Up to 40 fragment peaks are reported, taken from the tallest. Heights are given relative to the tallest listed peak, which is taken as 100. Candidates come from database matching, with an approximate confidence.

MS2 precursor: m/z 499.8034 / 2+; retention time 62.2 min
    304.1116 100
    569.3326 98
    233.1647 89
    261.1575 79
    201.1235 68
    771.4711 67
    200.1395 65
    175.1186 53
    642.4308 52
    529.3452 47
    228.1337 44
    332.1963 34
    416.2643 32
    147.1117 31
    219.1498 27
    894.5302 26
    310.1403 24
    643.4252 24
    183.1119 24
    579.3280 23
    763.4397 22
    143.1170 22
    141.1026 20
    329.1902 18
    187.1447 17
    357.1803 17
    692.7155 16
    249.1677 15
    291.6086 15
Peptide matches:
1. NLELLAVAR [confident]
Modifications: none | Formula: C44H79N13O13 | Precursor mass error: +0.2 ppm | Share of listed intensity explained: 32% | Bonds covered: 5 of 8 | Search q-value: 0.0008 | Order not fixed by the main ion series: N1-L2, A6-A8
Peak assignments: 175.12 is y(1); 200.14 is a(2); 228.13 is b(2); 357.18 is b(3); 416.26 is y(4); 529.35 is y(5); 642.43 is y(6); 771.47 is y(7)

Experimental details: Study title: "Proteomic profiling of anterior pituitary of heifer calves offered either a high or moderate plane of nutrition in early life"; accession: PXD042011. Sample source (organism): Bos taurus. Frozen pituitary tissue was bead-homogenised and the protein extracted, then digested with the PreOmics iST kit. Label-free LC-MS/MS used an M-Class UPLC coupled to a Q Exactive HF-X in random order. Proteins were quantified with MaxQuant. Sample details: material: anterior pituitary; time: 21 weeks of age. Digested with trypsin. Frag. method: HCD.